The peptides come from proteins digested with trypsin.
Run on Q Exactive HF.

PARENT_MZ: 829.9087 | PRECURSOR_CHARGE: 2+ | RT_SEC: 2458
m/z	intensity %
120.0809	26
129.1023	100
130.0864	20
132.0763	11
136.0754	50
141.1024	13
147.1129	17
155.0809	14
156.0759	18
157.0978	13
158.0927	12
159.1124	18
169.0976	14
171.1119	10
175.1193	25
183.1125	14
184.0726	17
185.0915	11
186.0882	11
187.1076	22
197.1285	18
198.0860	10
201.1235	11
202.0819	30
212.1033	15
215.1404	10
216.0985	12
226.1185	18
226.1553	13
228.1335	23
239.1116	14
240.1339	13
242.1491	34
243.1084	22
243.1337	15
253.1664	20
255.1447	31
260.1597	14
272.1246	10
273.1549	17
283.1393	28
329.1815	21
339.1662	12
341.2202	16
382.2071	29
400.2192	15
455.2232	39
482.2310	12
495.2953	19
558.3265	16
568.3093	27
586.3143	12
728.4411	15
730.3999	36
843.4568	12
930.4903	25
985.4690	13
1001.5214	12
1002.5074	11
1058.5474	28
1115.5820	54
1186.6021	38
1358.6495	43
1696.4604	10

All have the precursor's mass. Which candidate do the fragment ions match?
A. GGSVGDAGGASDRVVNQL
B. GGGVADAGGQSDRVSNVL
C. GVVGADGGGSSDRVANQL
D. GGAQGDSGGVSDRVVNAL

GGSVGDAGGASDRVVNQL, choice A. Matched ions (b and y): 10 for A, 0 for B, 2 for C and 1 for D.

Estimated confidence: very strong
Explained peaks: 184.0726 = b3-H2O; 202.0819 = b3; 242.1491 = y2-H2O; 243.1337 = y2-NH3; 260.1597 = y2; 283.1393 = b4-H2O; 728.4411 = y6; 843.4568 = y7; 930.4903 = y8; 1001.5214 = y9; 1058.5474 = y10; 1115.5820 = y11; 1186.6021 = y12; 1358.6495 = y14